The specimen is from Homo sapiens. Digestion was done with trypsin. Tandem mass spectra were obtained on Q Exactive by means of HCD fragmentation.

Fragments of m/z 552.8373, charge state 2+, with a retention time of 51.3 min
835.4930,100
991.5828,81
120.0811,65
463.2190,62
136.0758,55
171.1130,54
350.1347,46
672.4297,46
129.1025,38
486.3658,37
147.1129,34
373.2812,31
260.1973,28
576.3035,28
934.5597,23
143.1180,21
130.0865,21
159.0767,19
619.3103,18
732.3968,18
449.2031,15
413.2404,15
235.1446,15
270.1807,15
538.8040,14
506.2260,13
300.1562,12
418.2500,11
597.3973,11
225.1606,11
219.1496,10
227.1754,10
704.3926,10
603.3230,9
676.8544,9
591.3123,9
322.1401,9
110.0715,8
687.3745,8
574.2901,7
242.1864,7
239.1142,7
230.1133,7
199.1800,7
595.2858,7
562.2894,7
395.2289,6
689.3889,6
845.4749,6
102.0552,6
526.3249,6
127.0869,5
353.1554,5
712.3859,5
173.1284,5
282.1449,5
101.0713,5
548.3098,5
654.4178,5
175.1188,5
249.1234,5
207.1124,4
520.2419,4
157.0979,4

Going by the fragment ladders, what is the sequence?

Since the precursor at m/z 552.8373 has charge 2+, its neutral mass is 1103.660 Da.

Series: y; read from: C-terminus; start: water plus a proton (19.018):
y1 147.1129: +128.0951 = K
y2 260.1973: +113.0844 = L/I
y3 373.2812: +113.0839 = L/I
y4 486.3658: +113.0846 = L/I
y5 672.4297: +186.0639 = E(+57.02)
y6 835.4930: +163.0633 = Y
y7 934.5597: +99.0667 = V
y8 991.5828: +57.0231 = G
How far from the last y ion to MH+? 113.08 = L/I

b fragments, read from the N-terminus, starting with one proton (1.007):
b2 171.1130: +170.1057 = a gap that fits A + V, or G + L/I (order open)
b3 270.1807: +99.0677 = V
b5 619.3103: +349.1296 = a gap that fits W + Y (order open)
b6 732.3968: +113.0865 = L/I
b7 845.4749: +113.0781 = L/I
End of the b ladder to MH+ - H2O: 241.18 = a gap that fits K + L/I (order open)

Peptide match LGVYE[+57.0215]LLLK; calc. mass 1103.659 Da. The masses do not tell L from I, so that choice is not read from the ladders.

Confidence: strong, 90%
Ions assigned:
129.1025 → y1-H2O+
130.0865 → y1-NH3+
136.0758 → imm Y
143.1180 → a2+
147.1129 → y1+
157.0979 → int(GV)
171.1130 → b2+
199.1800 → int(LL-CO)
227.1754 → int(LL)
242.1864 → a3+
260.1973 → y2+
270.1807 → b3+
282.1449 → int(E[+57.0215]L-H2O)
300.1562 → int(E[+57.0215]L)
322.1401 → int(YE[+57.0215]-CO)
350.1347 → int(YE[+57.0215])
373.2812 → y3+
395.2289 → int(E[+57.0215]LL-H2O)
413.2404 → int(E[+57.0215]LL)
418.2500 → y6++
449.2031 → int(VYE[+57.0215])
463.2190 → int(YE[+57.0215]L)
486.3658 → y4+
506.2260 → int(GVYE[+57.0215])
526.3249 → int(E[+57.0215]LLL)
562.2894 → int(VYE[+57.0215]L)
576.3035 → int(YE[+57.0215]LL)
591.3123 → a5+
619.3103 → b5+
654.4178 → y5-H2O+
672.4297 → y5+
732.3968 → b6+
835.4930 → y6+
845.4749 → b7+
934.5597 → y7+
991.5828 → y8+